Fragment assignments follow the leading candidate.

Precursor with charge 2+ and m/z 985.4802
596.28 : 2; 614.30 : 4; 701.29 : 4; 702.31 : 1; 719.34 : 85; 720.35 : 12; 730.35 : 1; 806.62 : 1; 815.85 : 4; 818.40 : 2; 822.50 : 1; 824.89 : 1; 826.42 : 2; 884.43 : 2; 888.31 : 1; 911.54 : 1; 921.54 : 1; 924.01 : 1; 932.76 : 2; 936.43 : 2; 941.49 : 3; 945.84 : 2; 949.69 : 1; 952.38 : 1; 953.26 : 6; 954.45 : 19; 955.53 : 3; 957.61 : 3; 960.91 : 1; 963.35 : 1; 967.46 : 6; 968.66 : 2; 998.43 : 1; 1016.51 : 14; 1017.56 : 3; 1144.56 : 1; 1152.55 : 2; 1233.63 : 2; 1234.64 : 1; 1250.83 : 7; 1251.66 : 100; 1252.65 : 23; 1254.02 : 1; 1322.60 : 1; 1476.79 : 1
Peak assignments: y7 719.34, y8 +V 818.40, y10 +PT 1016.51, b4 826.42, b5 +Q 954.45, b7 +PT 1152.55, b8 +V 1251.66, b10 +PQ 1476.79, y7-H2O 701.29, b8-H2O 1233.63, y7 iso1 720.35, b5 iso1 955.53, y10 iso1 1017.56, b8 iso1 1252.65
Best candidate: [TMTpro]-FC[Carbamidomethyl]VDQPTVPQTASES
Est. probability: 0.90
Other possibilities: n/a
PTMs: a TMTpro tag on the N-terminus and carbamidomethylation on C2
Elemental formula: C78[13C]7H133N19[15N]2O30S
Share of listed intensity explained: 80%
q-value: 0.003
From protein: B-cell CLL/lymphoma 7 protein family member B (BCL7B, Q9BQE9)
Location: 188-202
Precursor neutral mass: 1968.946 Da
Stretches of unproven order: F1-D4, P6-T7, P9-Q10, T11-S15

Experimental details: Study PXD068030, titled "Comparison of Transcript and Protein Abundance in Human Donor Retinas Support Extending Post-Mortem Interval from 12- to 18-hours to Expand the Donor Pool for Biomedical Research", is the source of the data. Sample origin: Homo sapiens. Retina punches were lysed in SDS/TEAB by bead beating and sonication, then S-Trap trypsin digested and TMTpro 16-plex labelled. The mixture was split into 20 online high-pH fractions, then run on low-pH 140-min RP LC on an Orbitrap Eclipse with SPS-MS3. Conditions of this sample: material: retina (macular punch inferior to fovea); mixed in multiplex: post-mortem interval 12 h and 18 h, 7 donors; fraction: high pH fraction 21% acetonitrile. Digestion of the proteins employed trypsin. Instrument: Orbitrap Eclipse; fragmentation: CID. Expect fragment mass errors of up to 0.5 m/z.